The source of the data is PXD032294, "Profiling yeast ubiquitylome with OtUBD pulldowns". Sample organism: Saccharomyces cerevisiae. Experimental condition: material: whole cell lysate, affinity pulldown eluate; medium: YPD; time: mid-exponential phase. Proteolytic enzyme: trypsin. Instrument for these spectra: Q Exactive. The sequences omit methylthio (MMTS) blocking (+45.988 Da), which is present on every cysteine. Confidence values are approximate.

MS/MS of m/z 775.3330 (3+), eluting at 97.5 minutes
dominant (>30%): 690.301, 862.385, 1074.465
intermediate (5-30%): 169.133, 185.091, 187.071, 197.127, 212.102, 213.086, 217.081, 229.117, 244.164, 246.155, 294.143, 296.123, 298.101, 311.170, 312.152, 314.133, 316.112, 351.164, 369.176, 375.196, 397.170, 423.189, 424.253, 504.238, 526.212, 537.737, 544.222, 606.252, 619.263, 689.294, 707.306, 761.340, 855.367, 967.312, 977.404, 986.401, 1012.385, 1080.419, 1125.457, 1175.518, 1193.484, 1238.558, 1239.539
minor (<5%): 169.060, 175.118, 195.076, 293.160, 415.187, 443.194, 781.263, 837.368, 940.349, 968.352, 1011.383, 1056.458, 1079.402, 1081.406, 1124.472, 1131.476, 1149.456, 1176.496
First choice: EGEVEPVDMYTPDTAADEEAR
Certainty: firm, 99%
Modifications: none
Formula: C96H146N24O41S
Matched intensity: 70%
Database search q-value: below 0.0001
Protein: Pheromone alpha factor receptor (STE2, D6VTK4)
Residues: 401-421
Species: Saccharomyces cerevisiae
Precursor neutral mass: 2322.977 Da
Order not fixed by the main ion series: E1-G2, V4-E5, P6-D8
Peak identities: 169.06 = b2-H2O; 169.13 = internal PV-CO; 175.12 = y1; 185.09 = internal PD-CO; 187.07 = b2; 197.13 = internal PV; 213.09 = internal PD; 217.08 = internal DT; 229.12 = internal EV; 246.16 = y2; 296.12 = internal TPD-H2O; 298.10 = b3-H2O; 312.15 = internal PVD; 314.13 = internal TPD; 316.11 = b3; 375.20 = y3; 397.17 = b4-H2O; 443.19 = internal PVDM; 504.24 = y4; 526.21 = b5-H2O; 537.74 = y10++; 544.22 = b5; 606.25 = internal PVDMY; 619.26 = y5; 690.30 = y6; 707.31 = internal PVDMYT; 761.34 = y7; 855.37 = b8; 862.39 = y8; 977.40 = y9; 986.40 = b9; 1056.46 = y10-H2O; 1074.47 = y10; 1175.52 = y11